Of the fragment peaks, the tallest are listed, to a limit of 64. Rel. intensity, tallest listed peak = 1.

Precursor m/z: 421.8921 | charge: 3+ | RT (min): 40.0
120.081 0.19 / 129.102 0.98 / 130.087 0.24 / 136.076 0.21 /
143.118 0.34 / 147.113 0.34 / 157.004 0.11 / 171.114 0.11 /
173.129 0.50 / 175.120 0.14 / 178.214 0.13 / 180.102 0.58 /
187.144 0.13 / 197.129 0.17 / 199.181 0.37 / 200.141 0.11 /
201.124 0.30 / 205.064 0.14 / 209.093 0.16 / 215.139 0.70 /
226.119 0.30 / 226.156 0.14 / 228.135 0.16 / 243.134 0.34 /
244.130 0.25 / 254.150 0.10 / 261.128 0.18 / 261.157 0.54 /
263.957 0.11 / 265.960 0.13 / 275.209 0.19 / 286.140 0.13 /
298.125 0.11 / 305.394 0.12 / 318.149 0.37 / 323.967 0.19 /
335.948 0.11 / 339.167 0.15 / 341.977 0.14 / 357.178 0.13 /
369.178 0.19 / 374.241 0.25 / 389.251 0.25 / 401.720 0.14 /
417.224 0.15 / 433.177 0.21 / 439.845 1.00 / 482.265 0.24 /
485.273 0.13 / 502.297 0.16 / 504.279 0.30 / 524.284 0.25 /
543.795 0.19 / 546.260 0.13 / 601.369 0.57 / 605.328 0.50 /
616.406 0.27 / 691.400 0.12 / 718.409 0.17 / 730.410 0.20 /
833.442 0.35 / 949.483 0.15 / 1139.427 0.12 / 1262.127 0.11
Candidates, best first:
* IM(+15.99)GLDITDKNK: 0.99
PTMs: oxidation on M2; Chemical formula: C53H94N14O19S; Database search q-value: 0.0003; Species: Plasmodium berghei; Order taken from the database: I1-M2
Annotated peaks:
- y1-H2O, 129.102
- y1-NH3, 130.087
- y1, 147.113
- b2-CH4SO, 197.129
- y2-NH3, 244.130
- b3-CH4SO, 254.150
- b2, 261.128
- y2, 261.157
- internal-GLD, 286.140
- b3, 318.149
- y3, 389.251
- y7(2+), 417.224
- internal-M(+15.99)GLD, 433.177
- b5-CH4SO, 482.265
- y4, 504.279
- b5, 546.260
- y5, 605.328
- y6, 718.409
- y7, 833.442

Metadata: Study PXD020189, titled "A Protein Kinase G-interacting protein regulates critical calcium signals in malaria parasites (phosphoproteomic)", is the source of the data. The material is from Plasmodium berghei ANKA. Experimental condition: strain: ANKA. The protein sample was treated with trypsin for digestion. Data acquired on Orbitrap Fusion Lumos.